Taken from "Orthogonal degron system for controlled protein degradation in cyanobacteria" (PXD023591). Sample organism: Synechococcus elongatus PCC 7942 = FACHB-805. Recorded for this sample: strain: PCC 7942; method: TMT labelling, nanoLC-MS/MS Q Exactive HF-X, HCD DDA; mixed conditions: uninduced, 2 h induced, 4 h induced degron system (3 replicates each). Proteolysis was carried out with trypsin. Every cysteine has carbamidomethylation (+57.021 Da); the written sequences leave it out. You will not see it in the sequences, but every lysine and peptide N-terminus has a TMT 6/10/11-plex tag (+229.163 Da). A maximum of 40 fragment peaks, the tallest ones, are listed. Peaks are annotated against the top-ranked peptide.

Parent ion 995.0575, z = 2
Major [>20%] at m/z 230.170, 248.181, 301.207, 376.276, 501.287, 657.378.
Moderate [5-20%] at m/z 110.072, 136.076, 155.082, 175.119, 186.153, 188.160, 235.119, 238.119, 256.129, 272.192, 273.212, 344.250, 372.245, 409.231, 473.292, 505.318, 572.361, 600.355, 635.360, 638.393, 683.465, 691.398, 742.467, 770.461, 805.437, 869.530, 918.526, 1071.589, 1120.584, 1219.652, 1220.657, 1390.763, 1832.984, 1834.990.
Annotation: [(376.276, "y1 +K"), (505.318, "y2 +E"), (691.398, "y3 +W"), (805.437, "y4 +N"), (918.526, "y5 +L"), (1120.584, "y7 +SD"), (1219.652, "y8 +V"), (301.207, "b1 +A"), (372.245, "b2 +A"), (501.287, "b3 +E"), (600.355, "b4 +V"), (657.378, "b5 +G"), (770.461, "b6 +I"), (869.530, "b7 +V"), (1071.589, "b9 +SD"), (273.212, "a1"), (344.250, "a2"), (473.292, "a3"), (572.361, "a4"), (742.467, "a6"), (230.170, "intact tag"), (1220.657, "y8 M+1")]
Putative peptide: AAEVGIVSDLNWEK - 0.99
Modified residues: only the fixed ones | Theoretical neutral mass: 1988.0984 Da | Precursor error: +1.0 ppm | Explained intensity: 67% | Cleavages seen: 12 of 13 | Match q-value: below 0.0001